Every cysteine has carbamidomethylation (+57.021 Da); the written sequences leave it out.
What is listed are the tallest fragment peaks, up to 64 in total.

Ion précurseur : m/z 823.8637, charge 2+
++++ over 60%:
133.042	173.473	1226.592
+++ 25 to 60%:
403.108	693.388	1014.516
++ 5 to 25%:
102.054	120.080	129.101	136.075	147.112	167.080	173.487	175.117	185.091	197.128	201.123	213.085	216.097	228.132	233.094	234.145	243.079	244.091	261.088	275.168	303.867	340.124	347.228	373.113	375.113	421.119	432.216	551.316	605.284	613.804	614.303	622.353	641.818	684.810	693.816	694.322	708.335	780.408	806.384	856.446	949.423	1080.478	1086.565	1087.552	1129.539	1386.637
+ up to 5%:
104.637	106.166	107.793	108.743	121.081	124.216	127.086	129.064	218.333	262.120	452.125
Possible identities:
#1 EMCPDGTYAAGFSLK - near certain, 99%
Theoretical neutral mass: 1645.7116 Da
Error: +0.7 ppm
Share of listed intensity explained: 67%
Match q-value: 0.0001
Order taken from the database: E1-M2, G6-T7, G11-F12, S13-L14
Labelled peaks:
102.054,a1
120.080,imm F
129.064,int(AG)
129.101,y1-H2O
133.042,imm C(cam)
136.075,imm Y
147.112,y1
185.091,int(PD-CO)
201.123,int(SL)
213.085,int(PD)
233.094,a2
243.079,b2-H2O
261.088,b2
347.228,y3
373.113,int(CPD)
403.108,b3-H2O
421.119,b3
551.316,y5
605.284,y12-NH3++
613.804,y12++
614.303,y12++ iso1
622.353,y6
684.810,y13-H2O++
693.388,y7
693.816,y13++
694.322,y13++ iso1
856.446,y8
1014.516,y10
1129.539,y11
1226.592,y12
1386.637,y13

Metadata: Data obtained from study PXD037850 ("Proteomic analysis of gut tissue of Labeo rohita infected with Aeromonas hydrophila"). The sample derives from Labeo rohita. Sample conditions: material: intestine tissue; treatment: vehicle (PBS injection); time: 48 hours post infection. The digestion used trypsin. Instrument: Orbitrap Fusion; fragmentation: HCD.